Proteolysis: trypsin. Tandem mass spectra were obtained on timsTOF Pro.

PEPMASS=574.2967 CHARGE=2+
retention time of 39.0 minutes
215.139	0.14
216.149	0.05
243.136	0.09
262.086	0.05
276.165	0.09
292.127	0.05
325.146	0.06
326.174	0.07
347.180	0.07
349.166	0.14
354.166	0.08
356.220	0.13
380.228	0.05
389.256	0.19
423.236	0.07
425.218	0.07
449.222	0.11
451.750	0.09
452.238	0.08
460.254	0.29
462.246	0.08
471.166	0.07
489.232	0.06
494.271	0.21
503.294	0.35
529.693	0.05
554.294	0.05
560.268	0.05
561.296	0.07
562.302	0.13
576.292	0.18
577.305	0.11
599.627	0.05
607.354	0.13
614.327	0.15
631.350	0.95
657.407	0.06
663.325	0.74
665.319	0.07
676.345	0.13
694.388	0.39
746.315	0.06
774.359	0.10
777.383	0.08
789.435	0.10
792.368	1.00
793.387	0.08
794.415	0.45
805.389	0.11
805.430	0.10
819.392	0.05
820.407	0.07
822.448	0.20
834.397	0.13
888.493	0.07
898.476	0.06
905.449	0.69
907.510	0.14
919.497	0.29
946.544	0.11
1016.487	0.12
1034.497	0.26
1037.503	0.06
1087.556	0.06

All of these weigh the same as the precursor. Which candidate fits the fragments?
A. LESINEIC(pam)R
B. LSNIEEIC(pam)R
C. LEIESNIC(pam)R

Selected: C, LEIESNIC(pam)R. Count of matched b and y ions: 5 for A, 3 for B and 9 for C.

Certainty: firm
Marked peaks: y2 (349.166) | y3 (462.246) | y4 (576.292) | y5 (663.325) | y6 (792.368) | y7 (905.449) | y8 (1034.497) | b2 (243.136) | b3 (356.220) | y6-H2O (774.359) | y8-H2O (1016.487) | a2 (215.139)